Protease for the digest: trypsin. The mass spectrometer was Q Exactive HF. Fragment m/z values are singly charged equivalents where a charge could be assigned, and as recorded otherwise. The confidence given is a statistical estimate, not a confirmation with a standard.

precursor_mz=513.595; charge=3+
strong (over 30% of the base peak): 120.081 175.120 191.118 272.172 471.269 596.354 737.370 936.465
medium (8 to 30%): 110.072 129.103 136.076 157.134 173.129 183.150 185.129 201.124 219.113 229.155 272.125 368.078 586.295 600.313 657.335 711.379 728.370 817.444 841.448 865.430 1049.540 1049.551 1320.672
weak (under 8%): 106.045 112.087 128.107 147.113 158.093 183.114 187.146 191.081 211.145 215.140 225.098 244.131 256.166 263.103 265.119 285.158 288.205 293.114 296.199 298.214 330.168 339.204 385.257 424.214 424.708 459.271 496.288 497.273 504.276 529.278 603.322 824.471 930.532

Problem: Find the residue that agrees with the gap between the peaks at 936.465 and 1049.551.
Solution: It works out to 113.086, which fits leucine or isoleucine (L/I) (residue mass 113.084).

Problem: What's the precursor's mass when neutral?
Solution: In daltons, 1537.763, from (m/z − 1.00728) × 3.

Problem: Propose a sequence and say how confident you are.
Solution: AFDGVIAQHAQEPR 0.99

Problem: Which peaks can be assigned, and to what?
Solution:
- y1, 175.12
- y2, 272.17
- y4, 529.28
- y5, 600.31
- y6, 737.37
- y7, 865.43
- y8, 936.47
- y9, 1049.55
- y12, 1320.67
- b2, 219.11
- b6, 603.32
- y1-NH3, 158.09
- y7-H2O²⁺, 424.21
- y7-NH3²⁺, 424.71
- a2, 191.12
- internal IA-CO, 157.13
- internal IA, 185.13
- internal FD, 263.10
- internal DGV, 272.13
- immonium H, 110.07
- immonium R-NH3, 112.09
- immonium F, 120.08

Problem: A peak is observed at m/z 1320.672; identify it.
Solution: m/z 1320.672 represents y12, namely the last 12 residues (DGVIAQHAQEPR), charge 1+.

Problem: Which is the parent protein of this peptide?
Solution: Dihydroorotase (pyrC, A0ABY3ZA97), residues 170 to 183.